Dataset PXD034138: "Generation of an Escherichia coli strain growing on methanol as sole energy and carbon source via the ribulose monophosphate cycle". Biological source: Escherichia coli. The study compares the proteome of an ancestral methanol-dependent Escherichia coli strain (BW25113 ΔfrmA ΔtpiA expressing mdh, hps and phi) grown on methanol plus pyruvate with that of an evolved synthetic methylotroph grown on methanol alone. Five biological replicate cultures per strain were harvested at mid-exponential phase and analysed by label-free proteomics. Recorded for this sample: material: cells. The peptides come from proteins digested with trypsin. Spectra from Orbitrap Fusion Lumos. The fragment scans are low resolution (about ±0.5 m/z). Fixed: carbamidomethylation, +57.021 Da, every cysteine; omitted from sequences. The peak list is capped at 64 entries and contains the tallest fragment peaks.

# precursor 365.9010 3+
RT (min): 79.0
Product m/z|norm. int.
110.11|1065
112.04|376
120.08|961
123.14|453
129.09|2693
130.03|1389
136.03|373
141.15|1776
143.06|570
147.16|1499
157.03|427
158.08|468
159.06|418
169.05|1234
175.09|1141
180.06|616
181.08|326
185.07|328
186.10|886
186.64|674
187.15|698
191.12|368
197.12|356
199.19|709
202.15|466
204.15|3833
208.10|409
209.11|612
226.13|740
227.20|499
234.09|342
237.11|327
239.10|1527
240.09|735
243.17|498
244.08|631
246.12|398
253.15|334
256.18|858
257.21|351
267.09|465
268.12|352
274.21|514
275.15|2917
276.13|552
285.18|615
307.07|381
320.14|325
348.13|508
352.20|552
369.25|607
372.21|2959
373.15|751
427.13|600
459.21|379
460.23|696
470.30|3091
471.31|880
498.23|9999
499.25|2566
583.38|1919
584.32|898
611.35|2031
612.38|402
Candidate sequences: {"VRLEILPAGK": "99%"}
PTMs: none
Precursor mass error: -0.0 ppm
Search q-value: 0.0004
Protein match: Tail-specific protease (prc, P23865)
Residues: 315-324
Organism: Escherichia coli
Precursor neutral mass: 1094.681 Da
Marked peaks: {"y1-H2O+ or b2++": 129.09, "y1+": 147.16, "y2-H2O+": 186.10, "y2+": 204.15, "b2-NH3+": 239.10, "y5++": 243.17, "b2+": 256.18, "y3+": 275.15, "b3-NH3+": 352.20, "b3+": 369.25, "y4+": 372.21, "y4+ 13C": 373.15, "a4+": 470.30, "b4+": 498.23, "b4+ 13C": 499.25, "b5+": 611.35, "b5+ 13C": 612.38}